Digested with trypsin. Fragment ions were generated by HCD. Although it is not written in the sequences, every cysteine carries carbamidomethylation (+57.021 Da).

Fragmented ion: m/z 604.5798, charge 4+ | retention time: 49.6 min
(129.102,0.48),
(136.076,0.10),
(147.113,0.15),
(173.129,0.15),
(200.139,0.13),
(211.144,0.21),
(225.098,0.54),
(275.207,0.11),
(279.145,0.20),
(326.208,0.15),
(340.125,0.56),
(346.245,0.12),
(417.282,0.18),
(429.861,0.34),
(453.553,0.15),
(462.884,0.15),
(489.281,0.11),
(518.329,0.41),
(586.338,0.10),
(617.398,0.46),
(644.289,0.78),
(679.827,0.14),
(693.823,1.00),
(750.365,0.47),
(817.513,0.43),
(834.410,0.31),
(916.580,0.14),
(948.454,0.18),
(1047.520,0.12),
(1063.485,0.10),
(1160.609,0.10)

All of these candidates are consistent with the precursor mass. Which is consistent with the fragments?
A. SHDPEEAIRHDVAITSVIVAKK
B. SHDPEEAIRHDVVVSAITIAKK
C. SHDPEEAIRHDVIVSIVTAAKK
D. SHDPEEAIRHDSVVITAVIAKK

C.

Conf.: confident, 99%
Identified fragments: [(129.102, "y1-H2O"), (147.113, "y1"), (200.139, "int(AK)"), (225.098, "b2"), (275.207, "y2"), (340.125, "b3"), (346.245, "y3"), (417.282, "y4"), (429.861, "b11+++"), (462.884, "b12+++"), (518.329, "y5"), (617.398, "y6"), (644.289, "b11++"), (693.823, "b12++"), (750.365, "b13++"), (817.513, "y8"), (834.410, "b15-H2O++"), (916.580, "y9")]